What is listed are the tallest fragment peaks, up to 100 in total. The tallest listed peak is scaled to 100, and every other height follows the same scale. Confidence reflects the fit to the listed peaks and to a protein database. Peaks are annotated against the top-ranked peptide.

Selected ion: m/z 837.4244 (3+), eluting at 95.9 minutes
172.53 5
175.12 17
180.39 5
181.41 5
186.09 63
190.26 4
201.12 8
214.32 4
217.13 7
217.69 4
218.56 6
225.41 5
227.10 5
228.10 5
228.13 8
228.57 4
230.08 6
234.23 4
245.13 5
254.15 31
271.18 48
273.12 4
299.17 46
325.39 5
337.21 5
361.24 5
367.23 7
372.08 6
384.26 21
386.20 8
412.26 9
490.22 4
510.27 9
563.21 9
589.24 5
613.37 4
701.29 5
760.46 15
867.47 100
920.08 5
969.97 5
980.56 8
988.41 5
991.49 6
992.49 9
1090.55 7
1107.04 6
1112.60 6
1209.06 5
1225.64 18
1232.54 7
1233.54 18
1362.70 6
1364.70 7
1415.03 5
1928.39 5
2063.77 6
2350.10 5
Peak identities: y1 at 175.12, y4 at 510.27, y7 at 867.47, y8 at 980.56, y10 at 1225.64, y11 at 1362.70, b3 at 186.09, b4 at 299.17, b5 at 412.26, b20-NH3^2 at 992.49, a4 at 271.18, a5 at 384.26, internal-LS at 201.12, internal-PF-CO at 217.13, internal-PF at 245.13
Interpretation: GGALLSSTSGPGYHNMIPFLTSFR
ID confidence: 0.90
Mods: none
Molecular formula: C113H172N30O33S
Backbone bonds with an ion: 9 of 23
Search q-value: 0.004
Order taken from the database: G1-A3, S6-Y13, N15-M16, P18-L20, T21-F23

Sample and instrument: Protease: trypsin. Which instrument? Q Exactive.